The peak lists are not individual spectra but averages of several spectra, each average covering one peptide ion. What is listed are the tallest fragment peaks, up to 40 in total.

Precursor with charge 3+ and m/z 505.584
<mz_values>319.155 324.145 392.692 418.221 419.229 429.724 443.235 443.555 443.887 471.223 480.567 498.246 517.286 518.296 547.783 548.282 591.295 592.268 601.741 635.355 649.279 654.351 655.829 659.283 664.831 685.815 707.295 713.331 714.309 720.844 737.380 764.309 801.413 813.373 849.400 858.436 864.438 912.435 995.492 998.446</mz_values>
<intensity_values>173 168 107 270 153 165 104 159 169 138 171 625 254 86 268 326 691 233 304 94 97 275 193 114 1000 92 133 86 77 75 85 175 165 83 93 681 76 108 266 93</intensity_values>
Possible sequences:
1. GEFSVHGFHVVGDK (high)
Modified residues: none; Formula: C69H99N19O20; Calculated mass: 1513.7314 Da; Residues whose order the peaks leave open: G1-E2, G12-K14
Annotation: 664.831 y12++; 591.295 y11++; 858.436 y8+; 498.246 y9++; 548.282 y10++ M+1; 654.351 y6+; 418.221 y4+; 547.783 y10++; 995.492 y9+; 517.286 y5+; 655.829 y12-H2O++; 319.155 y3+; 443.887 y12+++ M+1; 801.413 y7+; 429.724 y8++; 443.555 y12+++; 419.229 y4+ M+1; 471.223 int. FSVH; 392.692 y7-NH3++; 998.446 b9+; 518.296 y5+ M+1; 714.309 b7+; 720.844 y13-NH3++

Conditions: organism=Zea mays. Frag. method: CID.